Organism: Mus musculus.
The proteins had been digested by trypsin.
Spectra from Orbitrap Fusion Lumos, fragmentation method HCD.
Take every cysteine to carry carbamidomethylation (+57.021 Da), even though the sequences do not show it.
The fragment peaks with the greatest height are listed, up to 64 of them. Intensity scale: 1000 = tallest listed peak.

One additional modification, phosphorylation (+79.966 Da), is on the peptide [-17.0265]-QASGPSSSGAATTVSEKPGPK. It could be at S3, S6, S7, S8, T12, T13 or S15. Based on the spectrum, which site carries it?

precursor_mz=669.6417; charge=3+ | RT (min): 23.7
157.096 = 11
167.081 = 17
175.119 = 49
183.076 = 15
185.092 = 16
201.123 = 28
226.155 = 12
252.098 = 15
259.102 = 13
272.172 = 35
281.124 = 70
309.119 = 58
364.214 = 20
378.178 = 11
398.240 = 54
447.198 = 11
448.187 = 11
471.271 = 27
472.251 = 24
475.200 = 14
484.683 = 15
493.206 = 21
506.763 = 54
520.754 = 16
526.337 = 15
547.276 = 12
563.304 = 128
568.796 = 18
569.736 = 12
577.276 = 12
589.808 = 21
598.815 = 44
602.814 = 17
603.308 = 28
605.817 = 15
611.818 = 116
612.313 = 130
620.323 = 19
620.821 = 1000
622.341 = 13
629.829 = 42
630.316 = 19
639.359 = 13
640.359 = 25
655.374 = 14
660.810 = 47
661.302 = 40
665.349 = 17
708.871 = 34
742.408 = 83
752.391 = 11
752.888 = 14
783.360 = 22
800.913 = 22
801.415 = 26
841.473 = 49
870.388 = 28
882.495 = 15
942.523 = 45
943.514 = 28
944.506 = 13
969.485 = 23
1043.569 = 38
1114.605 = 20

The assignment to S3 agrees with y16^2+ at 752.391 and y17^2+ at 800.913, while the assignment to S6 does not. The signal assigned to y15^2+ at 708.871, y16^2+ at 752.391 and y17^2+ at 800.913 is compatible with S3 and not with S7. Ion evidence (y14^2+ at 665.349, y15^2+ at 708.871 and y17^2+ at 800.913) fits S3, not S8. The answer is S3, corresponding to [-17.0265]-QAS[+79.9663]GPSSSGAATTVSEKPGPK.

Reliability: near certain
Labelled peaks:
398.24: y4
526.34: y5
655.37: y6
742.41: y7
841.47: y8
942.52: y9
1043.57: y10
1114.61: y11
665.35: y14^2+
708.87: y15^2+
752.39: y16^2+
800.91: y17^2+
183.08: b2
226.16: y2-H2O
252.10: b3-H3PO4
309.12: b4-H3PO4
493.21: b6-H3PO4
752.89: y16^2+ isotope
801.42: y17^2+ isotope